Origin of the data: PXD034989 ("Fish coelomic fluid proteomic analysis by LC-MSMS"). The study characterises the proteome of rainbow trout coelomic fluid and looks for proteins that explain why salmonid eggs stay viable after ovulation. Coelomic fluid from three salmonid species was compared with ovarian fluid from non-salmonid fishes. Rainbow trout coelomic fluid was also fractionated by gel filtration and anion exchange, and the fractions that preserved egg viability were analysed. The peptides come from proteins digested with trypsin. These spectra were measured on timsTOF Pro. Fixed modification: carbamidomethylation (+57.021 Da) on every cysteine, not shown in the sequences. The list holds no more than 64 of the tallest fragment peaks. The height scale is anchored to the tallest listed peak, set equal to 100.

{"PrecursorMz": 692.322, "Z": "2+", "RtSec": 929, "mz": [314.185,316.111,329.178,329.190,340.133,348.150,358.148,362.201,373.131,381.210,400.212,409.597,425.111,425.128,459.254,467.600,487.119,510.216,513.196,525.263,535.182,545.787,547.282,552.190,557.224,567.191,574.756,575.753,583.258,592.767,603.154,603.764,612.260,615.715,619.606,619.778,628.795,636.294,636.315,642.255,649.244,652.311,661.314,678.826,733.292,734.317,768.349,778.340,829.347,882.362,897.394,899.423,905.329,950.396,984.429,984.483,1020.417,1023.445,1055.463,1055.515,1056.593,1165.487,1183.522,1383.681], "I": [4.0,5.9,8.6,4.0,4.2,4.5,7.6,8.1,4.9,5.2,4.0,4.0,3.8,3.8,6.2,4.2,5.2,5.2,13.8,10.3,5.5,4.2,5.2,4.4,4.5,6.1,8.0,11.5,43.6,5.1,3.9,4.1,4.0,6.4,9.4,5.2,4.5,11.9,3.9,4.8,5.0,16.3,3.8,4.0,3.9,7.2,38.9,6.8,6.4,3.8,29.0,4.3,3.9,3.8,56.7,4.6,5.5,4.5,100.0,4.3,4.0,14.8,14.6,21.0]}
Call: SLQASEDQYSQK
Certainty: 99%
PTMs: none | Chemical formula: C57H90N16O24 | Share of listed intensity explained: 52% | Backbone bonds with an ion: 7 of 11 | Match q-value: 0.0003 | Order not shown by the fragments: S1-L2, D7-Q8, S10-K12
Fragment annotation: b3 = 329.178; y3 = 362.201; internal-EDQ = 373.131; b4 = 400.212; y4 = 525.263; y10-H2O 2+ = 583.258; y5-NH3 = 636.294; y6 = 768.349; y7 = 897.394; y8 = 984.429; y9 = 1055.463; y10 = 1183.522